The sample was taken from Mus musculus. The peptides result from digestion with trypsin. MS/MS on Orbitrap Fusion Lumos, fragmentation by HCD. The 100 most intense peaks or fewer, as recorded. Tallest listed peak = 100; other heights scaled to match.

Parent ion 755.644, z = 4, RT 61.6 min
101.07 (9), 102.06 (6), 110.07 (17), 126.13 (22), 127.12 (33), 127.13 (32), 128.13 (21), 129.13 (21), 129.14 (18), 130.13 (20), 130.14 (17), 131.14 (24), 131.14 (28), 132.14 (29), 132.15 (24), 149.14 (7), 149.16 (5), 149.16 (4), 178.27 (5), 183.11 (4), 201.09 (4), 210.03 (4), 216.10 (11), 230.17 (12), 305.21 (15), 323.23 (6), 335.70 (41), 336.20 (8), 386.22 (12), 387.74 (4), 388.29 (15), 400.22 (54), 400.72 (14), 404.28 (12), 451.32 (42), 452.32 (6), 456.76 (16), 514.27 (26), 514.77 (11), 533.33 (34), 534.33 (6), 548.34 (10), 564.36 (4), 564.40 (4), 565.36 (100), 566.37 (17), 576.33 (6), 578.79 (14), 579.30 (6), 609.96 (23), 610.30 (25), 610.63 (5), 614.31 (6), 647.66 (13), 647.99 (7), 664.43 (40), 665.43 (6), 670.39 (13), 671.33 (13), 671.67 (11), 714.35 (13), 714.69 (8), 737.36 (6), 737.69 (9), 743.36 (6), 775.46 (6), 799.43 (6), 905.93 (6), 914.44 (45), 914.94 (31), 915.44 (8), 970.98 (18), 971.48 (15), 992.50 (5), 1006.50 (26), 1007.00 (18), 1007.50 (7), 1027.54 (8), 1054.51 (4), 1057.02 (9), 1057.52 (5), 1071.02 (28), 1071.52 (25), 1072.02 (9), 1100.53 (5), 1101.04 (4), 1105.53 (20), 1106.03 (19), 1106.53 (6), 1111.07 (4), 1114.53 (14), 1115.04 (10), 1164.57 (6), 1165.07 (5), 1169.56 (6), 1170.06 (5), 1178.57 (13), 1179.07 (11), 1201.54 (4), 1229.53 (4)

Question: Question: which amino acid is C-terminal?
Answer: Lysine, symbol K.

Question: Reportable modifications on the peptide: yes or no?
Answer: Yes, a TMTpro tag on the N-terminus, deamidation on Q2 and a TMTpro tag on K21.

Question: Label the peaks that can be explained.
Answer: y1 = 451.32; y2 = 565.36; y3 = 664.43; y17++ = 1111.07; b1 = 404.28; b2 = 533.33; b3 = 670.39; b3++ = 335.70; b4 = 799.43; b4++ = 400.22; b5++ = 456.76; b6 = 1027.54; b6++ = 514.27; b7++ = 578.79; b8++ = 614.31; b10++ = 743.36; b13++ = 914.44; b13+++ = 609.96; b14++ = 970.98; b14+++ = 647.66; b15++ = 1006.50; b15+++ = 671.33; b16++ = 1071.02; b16+++ = 714.35; b17++ = 1114.53; b18++ = 1178.57; y2-NH3 = 548.34; y4-NH3 = 775.46; b13-NH3++ = 905.93; b17-H2O++ = 1105.53; b18-H2O++ = 1169.56; EA internal = 201.09; SQ internal = 216.10; immonium Q = 101.07; immonium E = 102.06; immonium H = 110.07; tag ion = 305.21; reporter ion = 126.13; reporter ion = 127.12; reporter ion = 127.13; reporter ion = 128.13; reporter ion = 129.13; reporter ion = 129.14; reporter ion = 130.13; reporter ion = 130.14; reporter ion = 131.14; reporter ion = 131.14; reporter ion = 132.14; reporter ion = 132.15; b3++ isotope = 336.20; b4++ isotope = 400.72; y1 isotope = 452.32; b6++ isotope = 514.77; b2 isotope = 534.33; y2 isotope = 566.37; b7++ isotope = 579.30; b13+++ isotope = 610.30; b13+++ 2nd isotope = 610.63; b14+++ isotope = 647.99; y3 isotope = 665.43; b15+++ isotope = 671.67; b16+++ isotope = 714.69; b13++ isotope = 914.94; b13++ 2nd isotope = 915.44; b14++ isotope = 971.48; b15++ isotope = 1007.00; b15++ 2nd isotope = 1007.50; b16++ isotope = 1071.52; b16++ 2nd isotope = 1072.02; b17-H2O++ isotope = 1106.03; b17-H2O++ 2nd isotope = 1106.53; b17++ isotope = 1115.04; b18-H2O++ isotope = 1170.06; b18++ isotope = 1179.07

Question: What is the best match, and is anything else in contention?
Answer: (+304.21)-VQ(+0.98)HELDEAEERADIAESQVNK(+304.21), high, 99%

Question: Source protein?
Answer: Myosin-6 (Myh6, Q02566), residues 1901 to 1921; the same sequence is also encoded elsewhere (other genes: 1).

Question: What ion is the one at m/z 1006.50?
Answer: m/z 1006.50 represents b15++, namely the first 15 residues (VQHELDEAEERADIA), charge 2+.

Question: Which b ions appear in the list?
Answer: b1, b2, b3, b4, b5, b6, b7, b8, b10, b13, b14, b15, b16, b17 and b18.